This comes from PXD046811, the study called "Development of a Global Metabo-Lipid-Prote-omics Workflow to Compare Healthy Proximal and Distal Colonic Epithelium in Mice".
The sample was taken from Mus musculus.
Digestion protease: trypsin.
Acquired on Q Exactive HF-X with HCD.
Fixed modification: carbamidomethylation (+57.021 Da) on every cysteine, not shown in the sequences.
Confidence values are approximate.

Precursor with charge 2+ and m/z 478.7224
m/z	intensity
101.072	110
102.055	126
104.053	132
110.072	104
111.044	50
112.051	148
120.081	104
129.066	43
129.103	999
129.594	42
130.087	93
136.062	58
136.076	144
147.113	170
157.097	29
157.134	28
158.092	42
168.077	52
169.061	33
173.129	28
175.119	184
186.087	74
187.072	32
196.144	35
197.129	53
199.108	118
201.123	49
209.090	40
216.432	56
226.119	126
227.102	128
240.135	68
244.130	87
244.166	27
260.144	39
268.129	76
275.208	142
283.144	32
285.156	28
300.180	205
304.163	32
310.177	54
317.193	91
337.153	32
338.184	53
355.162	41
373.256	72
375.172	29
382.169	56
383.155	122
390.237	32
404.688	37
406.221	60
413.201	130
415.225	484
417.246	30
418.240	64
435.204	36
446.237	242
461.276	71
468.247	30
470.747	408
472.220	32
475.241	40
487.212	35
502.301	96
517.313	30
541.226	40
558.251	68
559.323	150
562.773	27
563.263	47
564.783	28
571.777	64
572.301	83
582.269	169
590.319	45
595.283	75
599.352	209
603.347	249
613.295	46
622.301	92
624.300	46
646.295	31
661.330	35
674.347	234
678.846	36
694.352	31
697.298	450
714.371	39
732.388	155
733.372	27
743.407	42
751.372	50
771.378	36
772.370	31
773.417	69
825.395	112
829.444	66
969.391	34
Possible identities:
  MKDFMER, 99%
Formula: C40H65N11O12S2; Monoisotopic mass: 955.4256 Da; Mass error: +4.9 ppm; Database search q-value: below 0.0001; Source protein: Collagen alpha-4(VI) chain (Col6a4, A2AX52); Location: 1049-1055
Ions assigned: 102.06: Imm-E, 104.05: Imm-M, 120.08: Imm-F, 158.09: y1-NH3, 175.12: y1, 260.14: b2, 304.16: y2, 375.17: b3, 383.16: b6-NH3 2+, 404.69: y6-NH3 2+, 413.20: y6 2+, 435.20: y3, 582.27: y4, 697.30: y5, 825.40: y6